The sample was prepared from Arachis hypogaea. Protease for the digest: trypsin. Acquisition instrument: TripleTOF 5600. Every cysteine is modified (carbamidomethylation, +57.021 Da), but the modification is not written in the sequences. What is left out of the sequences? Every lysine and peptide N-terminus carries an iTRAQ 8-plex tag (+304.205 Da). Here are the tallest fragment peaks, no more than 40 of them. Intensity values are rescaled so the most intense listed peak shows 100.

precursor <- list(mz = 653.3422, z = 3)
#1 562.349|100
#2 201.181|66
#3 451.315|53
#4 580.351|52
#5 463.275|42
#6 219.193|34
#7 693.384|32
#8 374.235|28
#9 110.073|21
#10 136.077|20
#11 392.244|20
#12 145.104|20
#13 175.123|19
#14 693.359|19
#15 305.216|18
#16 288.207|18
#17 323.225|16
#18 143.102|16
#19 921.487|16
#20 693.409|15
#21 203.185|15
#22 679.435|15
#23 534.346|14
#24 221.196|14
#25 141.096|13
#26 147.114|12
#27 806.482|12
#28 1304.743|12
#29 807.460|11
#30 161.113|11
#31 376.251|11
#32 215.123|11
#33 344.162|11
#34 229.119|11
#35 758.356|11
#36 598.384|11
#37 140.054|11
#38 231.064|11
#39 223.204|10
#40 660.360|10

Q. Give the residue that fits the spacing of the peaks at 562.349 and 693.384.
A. The gap equals 131.035 and corresponds to methionine (M), which has a residue mass of 131.040.

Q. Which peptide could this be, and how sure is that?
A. SAVMIDDDQVEK
Match confidence: 0.99

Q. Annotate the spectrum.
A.
| m/z | ion |
|---|---|
| 229.119 | internal-ID |
| 392.244 | b1 |
| 451.315 | y1 |
| 463.275 | b2 |
| 534.346 | a3 |
| 562.349 | b3 |
| 580.351 | y2 |
| 679.435 | y3 |
| 693.384 | b4 |
| 806.482 | b5 |
| 921.487 | b6 |

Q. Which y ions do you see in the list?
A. y1, y2 and y3.

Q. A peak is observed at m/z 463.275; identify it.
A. That peak, m/z 463.275, is b2: the first 2 residues (SA), charge 1+.